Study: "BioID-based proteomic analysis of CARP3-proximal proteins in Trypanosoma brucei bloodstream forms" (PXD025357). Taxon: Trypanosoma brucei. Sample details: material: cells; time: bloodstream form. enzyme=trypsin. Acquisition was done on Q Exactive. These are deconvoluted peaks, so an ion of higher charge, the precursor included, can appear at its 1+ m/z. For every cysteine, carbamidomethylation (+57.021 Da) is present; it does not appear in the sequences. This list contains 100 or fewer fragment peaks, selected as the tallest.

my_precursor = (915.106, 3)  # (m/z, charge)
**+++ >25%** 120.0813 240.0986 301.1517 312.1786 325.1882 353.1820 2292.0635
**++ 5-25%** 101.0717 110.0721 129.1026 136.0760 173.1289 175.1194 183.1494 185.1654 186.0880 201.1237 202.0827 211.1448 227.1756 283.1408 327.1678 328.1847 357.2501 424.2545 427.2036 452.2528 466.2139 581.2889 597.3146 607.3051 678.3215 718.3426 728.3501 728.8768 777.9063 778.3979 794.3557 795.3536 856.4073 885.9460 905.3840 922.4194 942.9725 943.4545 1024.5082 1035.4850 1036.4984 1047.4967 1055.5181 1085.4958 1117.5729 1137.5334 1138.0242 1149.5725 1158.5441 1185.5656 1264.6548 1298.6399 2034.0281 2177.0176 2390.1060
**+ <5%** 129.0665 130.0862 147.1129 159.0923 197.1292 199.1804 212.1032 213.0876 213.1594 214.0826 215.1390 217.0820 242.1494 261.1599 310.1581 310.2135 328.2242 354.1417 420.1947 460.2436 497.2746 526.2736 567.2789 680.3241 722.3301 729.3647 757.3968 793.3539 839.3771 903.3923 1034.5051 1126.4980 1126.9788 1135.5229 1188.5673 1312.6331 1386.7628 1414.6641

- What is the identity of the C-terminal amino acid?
  R (arginine).

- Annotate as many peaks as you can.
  {"175.12": "y1", "312.18": "y2", "427.20": "y3", "526.27": "y4", "597.31": "y5", "728.35": "y6", "856.41": "y7", "1185.57": "y10", "1298.64": "y11", "777.91": "y14^2+", "885.95": "y16^2+", "942.97": "y17^2+", "1024.51": "y18^2+", "2177.02": "y19", "2292.06": "y20", "240.10": "b2", "353.18": "b3", "452.25": "b4", "567.28": "b5", "839.38": "y7-17", "420.19": "y7-17^2+", "1137.53": "y20-18^2+", "1138.02": "y20-17^2+", "678.32": "b6-18", "212.10": "a2", "325.19": "a3", "424.25": "a4", "129.07": "int AG", "173.13": "int SL-28", "185.17": "int LV-28", "201.12": "int SL", "202.08": "int NS", "213.16": "int LV", "217.08": "int SE", "242.15": "int QL", "328.18": "int LVD", "101.07": "imm(Q)", "110.07": "imm(H)", "136.08": "imm(Y)"}

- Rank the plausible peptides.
  [Gln->pyro-Glu]-QQLVDEYNSEAGKLESLQMAVDHR
ID confidence: secure, 99%

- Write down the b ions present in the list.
  b2, b3, b4 and b5.

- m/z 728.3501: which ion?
  It is y6 at m/z 728.3501: the last 6 residues (MAVDHR), charge 1+.